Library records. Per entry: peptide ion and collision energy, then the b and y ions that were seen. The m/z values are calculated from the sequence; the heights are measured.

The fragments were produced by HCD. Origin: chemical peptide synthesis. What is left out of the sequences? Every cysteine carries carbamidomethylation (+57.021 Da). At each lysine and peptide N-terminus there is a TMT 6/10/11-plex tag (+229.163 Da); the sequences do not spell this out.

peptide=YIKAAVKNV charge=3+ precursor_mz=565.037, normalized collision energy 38
118.086 20 y1
232.129 50 y2
393.234 859 b1
432.291 430 b3 2+
467.810 509 b4 2+
503.328 999 b5 2+
506.318 280 b2
552.863 589 b6 2+
589.387 619 y3
594.397 549 y7 2+
650.939 739 y8 2+
688.456 360 y4
731.492 60 b7 2+
759.493 539 y5
830.530 330 y6
863.576 40 b3
934.613 60 b4
1005.650 110 b5
1104.718 70 b6

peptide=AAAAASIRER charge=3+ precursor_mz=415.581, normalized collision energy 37
175.119 999 y1
301.207 170 b1
304.162 200 y2
330.693 30 y5 2+
366.212 50 y6 2+
372.244 559 b2
401.730 40 y7 2+
437.249 130 y8 2+
443.282 999 b3
460.263 40 y3
471.290 80 b8 2+
472.767 280 y9 2+
514.319 899 b4
535.811 90 b9 2+
585.356 340 b5
660.379 100 y5
672.388 260 b6
731.416 90 y6
802.453 140 y7
873.490 100 y8
944.527 80 y9

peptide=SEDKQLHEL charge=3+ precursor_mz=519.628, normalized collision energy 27
398.203 200 y3
459.768 50 b4 2+
498.806 150 y6 2+
511.287 50 y4
523.798 350 b5 2+
561.272 100 b3
580.340 999 b6 2+
648.869 500 b7 2+

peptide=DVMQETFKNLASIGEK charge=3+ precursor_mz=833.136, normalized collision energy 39
345.197 70 b1
376.276 60 y1
444.266 40 b2
562.340 60 y3
575.306 20 b3
675.424 20 y4
703.365 10 b4
709.443 10 y9 2+
719.394 20 b8 2+
762.456 40 y5
776.416 50 b9 2+
832.407 20 b5
832.958 50 b10 2+
833.493 999 y6
868.476 20 b11 2+
911.992 20 b12 2+
946.577 10 y7
1060.620 10 y8

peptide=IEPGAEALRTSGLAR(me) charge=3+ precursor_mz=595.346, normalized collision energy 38
189.135 500 y1
260.172 30 y2
343.254 230 b1
373.256 20 y3
387.733 20 y7 2+
430.277 70 y4
472.297 539 b2
479.793 509 y9 2+
517.309 170 y5
544.315 30 y10 2+
569.350 20 b3
579.833 30 y11 2+
583.840 90 b9 2+
608.344 50 y12 2+
618.357 400 y6
626.371 210 b4
656.870 999 y13 2+
697.408 250 b5
706.391 180 b12 2+
721.392 300 y14 2+
762.933 310 b13 2+
798.451 330 b14 2+
826.451 310 b6
897.488 150 b7
1010.572 30 b8

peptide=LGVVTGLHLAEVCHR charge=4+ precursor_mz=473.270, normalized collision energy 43
156.593 20 y2 2+
175.119 250 y1
236.608 10 y3 2+
312.178 110 y2
343.254 220 b1
400.276 999 b2
442.724 20 y7 2+
472.209 160 y3
499.344 659 b3
503.816 40 b8 2+
511.253 50 y8 2+
560.358 10 b9 2+
571.277 140 y4
598.413 100 b4
646.830 10 y11 2+
699.460 10 b5
700.320 110 y5
756.482 80 b6
771.357 390 y6
869.566 80 b7
884.441 280 y7
1021.500 40 y8

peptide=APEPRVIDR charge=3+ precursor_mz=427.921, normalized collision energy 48
175.119 829 y1
290.146 80 y2
301.207 999 b1
329.703 20 y5 2+
378.230 70 y6 2+
390.732 40 b5 2+
398.260 80 b2
403.230 130 y3
502.298 200 y4
527.303 150 b3
624.355 30 b4